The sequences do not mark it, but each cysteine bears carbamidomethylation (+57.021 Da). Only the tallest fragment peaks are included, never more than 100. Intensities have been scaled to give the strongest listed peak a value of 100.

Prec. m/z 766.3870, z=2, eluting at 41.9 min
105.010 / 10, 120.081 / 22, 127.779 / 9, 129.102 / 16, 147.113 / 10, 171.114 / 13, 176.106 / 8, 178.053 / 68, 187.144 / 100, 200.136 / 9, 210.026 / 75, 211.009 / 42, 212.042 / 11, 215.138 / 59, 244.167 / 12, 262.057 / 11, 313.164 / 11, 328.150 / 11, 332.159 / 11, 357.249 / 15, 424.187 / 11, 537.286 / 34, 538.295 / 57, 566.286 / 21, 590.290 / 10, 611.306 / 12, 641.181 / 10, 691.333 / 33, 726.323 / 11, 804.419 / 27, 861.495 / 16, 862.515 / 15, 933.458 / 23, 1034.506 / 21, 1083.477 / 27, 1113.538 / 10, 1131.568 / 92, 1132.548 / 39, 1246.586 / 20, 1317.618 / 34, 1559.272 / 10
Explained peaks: 590.290 -> y5, 691.333 -> y6 +T, 804.419 -> y7 +I, 933.458 -> y8 +E, 1034.506 -> y9 +T, 1131.568 -> y10 +P, 566.286 -> y10^2+, 1246.586 -> y11 +D, 1317.618 -> y12 +A, 215.138 -> b2 +TL, 1113.538 -> y10-H2O, 187.144 -> a2, 328.150 -> int. PTE
Top hit: TLADPTEITTEANR
Estimated confidence: 0.99
Modifications: none
Formula: C63H106N18O26
Neutral mass: 1530.759 Da

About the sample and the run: Enzymatic digestion was performed using trypsin. Setup: Q Exactive, HCD.